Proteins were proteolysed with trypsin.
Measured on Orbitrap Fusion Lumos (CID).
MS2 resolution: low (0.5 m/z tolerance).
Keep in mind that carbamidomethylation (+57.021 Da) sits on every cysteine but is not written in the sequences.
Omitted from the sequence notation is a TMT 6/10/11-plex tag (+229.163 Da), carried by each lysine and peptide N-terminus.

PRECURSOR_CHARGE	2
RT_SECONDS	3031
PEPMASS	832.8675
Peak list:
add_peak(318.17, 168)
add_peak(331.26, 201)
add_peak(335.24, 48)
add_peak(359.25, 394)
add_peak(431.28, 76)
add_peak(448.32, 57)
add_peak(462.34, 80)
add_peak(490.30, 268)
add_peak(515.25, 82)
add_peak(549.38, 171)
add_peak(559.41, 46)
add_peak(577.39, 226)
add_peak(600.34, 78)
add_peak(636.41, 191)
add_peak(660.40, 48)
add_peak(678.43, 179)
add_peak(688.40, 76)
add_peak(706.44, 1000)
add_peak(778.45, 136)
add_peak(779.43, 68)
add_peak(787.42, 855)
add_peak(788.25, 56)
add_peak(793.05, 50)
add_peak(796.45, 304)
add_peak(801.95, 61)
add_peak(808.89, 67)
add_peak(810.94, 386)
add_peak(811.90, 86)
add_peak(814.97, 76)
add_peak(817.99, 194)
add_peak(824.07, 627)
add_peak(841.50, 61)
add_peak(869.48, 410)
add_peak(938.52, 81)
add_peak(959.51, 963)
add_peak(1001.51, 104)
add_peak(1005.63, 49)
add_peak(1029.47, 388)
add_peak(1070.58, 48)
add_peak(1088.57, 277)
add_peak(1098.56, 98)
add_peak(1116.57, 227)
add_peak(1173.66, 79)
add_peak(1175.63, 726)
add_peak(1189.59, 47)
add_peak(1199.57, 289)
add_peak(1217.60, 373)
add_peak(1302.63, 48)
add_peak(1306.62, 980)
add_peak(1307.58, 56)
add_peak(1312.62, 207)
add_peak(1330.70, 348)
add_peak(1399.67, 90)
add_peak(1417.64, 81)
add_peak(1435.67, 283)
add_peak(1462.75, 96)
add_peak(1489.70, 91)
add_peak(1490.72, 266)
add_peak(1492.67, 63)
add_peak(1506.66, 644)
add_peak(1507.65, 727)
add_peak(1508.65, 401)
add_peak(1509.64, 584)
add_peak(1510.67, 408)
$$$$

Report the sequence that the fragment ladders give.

Precursor m/z = 832.8675, charge = 2+, neutral mass = 1663.720 Da.

Here is the y series, read from the C-terminus and starting from water plus a proton (19.018):
y2 335.24: +316.22 = possibly C(+57.02) + R
y3 448.32: +113.08 = L/I
y5 636.41: +188.09 = possibly G + M, or S + T
y6 796.45: +160.04 = C(+57.02)
y7 959.51: +163.06 = Y
y8 1088.57: +129.06 = E
y9 1175.63: +87.06 = S
y10 1306.62: +130.99 = M
Intact peptide (MH+) less the final y ion: 358.11 = E with the terminal +229.16

Beginning at a proton (1.007), read the b ions from the N-terminus:
b1 359.25: +358.24 = E with the terminal +229.16
b2 490.30: +131.05 = M
b3 577.39: +87.09 = S
b4 706.44: +129.05 = E
b5 869.48: +163.04 = Y
b6 1029.47: +159.99 = C(+57.02)
b7 1116.57: +87.10 = S
b8 1217.60: +101.03 = T
b9 1330.70: +113.10 = L/I
b10 1490.72: +160.02 = C(+57.02)
MH+ less water exceeds the last b ion by 156.00, corresponding to R

The match is the peptide EMSEYCSTLCR. Its calculated mass is 1663.721 Da. The steps do not tell L from I, so the letters chosen there are not shown by the ladders.

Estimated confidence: very strong, 99%
Explained peaks: 335.24 y2 +CR; 448.32 y3 +L; 636.41 y5 +ST; 796.45 y6 +C; 959.51 y7 +Y; 1088.57 y8 +E; 1175.63 y9 +S; 1306.62 y10 +M; 359.25 b1 +E; 490.30 b2 +M; 577.39 b3 +S; 706.44 b4 +E; 869.48 b5 +Y; 1029.47 b6 +C; 1116.57 b7 +S; 1217.60 b8 +T; 1330.70 b9 +L; 1490.72 b10 +C; 318.17 y2-17; 431.28 y3-17; 778.45 y6-18; 1070.58 y8-18; 559.41 b3-18; 688.40 b4-18; 1098.56 b7-18; 1199.57 b8-18; 1312.62 b9-18; 331.26 a1; 462.34 a2; 678.43 a4; 841.50 a5; 1001.51 a6; 1189.59 a8; 1302.63 a9; 1462.75 a10; 549.38 y4 or a3; 824.07 parent-18^2+; 1307.58 y10 13C